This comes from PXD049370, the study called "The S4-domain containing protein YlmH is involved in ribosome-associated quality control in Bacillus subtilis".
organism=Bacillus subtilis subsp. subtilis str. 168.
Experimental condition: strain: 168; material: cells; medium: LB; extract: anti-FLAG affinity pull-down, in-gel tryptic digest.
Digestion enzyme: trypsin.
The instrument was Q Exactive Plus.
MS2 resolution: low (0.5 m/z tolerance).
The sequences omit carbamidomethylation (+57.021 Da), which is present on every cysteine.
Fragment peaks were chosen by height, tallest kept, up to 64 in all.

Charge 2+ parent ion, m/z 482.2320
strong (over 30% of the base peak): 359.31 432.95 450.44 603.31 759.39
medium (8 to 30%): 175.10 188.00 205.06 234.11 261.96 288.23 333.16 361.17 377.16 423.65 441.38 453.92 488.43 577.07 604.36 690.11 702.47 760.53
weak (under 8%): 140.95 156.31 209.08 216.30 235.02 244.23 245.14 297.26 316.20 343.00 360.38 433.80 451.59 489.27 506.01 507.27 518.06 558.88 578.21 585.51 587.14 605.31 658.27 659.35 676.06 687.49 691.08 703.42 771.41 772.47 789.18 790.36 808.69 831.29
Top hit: GM[Oxidation]GVDEALR (prob. 0.99)
Mods: oxidation on M2 | Elemental formula: C38H66N12O15S | Theoretical neutral mass: 962.4491 Da | Matched intensity: 67% | Bond coverage: 8 of 8 | From protein: GTPase Obg (obg, P20964) | Taxon: Bacillus subtilis
Marked peaks: {"759.39": "y7", "603.31": "y5", "359.31": "y3", "760.53": "y7 isotope", "604.36": "y5 isotope", "288.23": "y2", "453.92": "y8++", "333.16": "a4", "361.17": "b4", "205.06": "b2", "175.10": "y1", "488.43": "y4", "188.00": "b2-NH3", "702.47": "y6", "261.96": "b3", "234.11": "a3", "360.38": "y3 isotope", "771.41": "b8-H2O", "587.14": "b6-H2O", "658.27": "b7-H2O", "489.27": "y4 isotope", "703.42": "y6 isotope", "659.35": "b7-H2O isotope", "772.47": "b8-H2O isotope"}